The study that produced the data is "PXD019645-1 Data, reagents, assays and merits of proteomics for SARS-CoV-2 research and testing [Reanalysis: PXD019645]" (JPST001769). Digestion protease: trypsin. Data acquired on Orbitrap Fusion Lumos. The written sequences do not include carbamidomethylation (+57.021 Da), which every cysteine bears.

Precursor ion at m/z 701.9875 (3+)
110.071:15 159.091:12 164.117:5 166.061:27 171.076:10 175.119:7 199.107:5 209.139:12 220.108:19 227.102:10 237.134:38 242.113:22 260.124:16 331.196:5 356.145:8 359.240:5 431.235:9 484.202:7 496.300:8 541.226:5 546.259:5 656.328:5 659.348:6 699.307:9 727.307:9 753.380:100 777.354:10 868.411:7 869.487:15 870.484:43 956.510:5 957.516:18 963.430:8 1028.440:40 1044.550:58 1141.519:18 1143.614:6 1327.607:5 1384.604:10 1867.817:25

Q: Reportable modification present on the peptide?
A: Negative.

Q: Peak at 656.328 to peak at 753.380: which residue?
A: The residue mass of proline (P) is 97.053, which matches the gap of 97.052.

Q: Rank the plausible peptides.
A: {"VHPEEQGWICDPCHLAR": 0.99}

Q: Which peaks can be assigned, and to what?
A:
y1	175.119
y3	359.240
y4	496.300
y5	656.328
y6	753.380
y7	868.411
y8	1028.440
y9	1141.519
y10	1327.607
y15	1867.817
b2	237.134
b7	777.354
b8	963.430
a2	209.139
internal PE-CO	199.107
internal PE	227.102
internal PEE	356.145
internal PEEQ	484.202
internal PEEQG	541.226
internal PEEQGW	727.307
Imm-H	110.071
Imm-W	159.091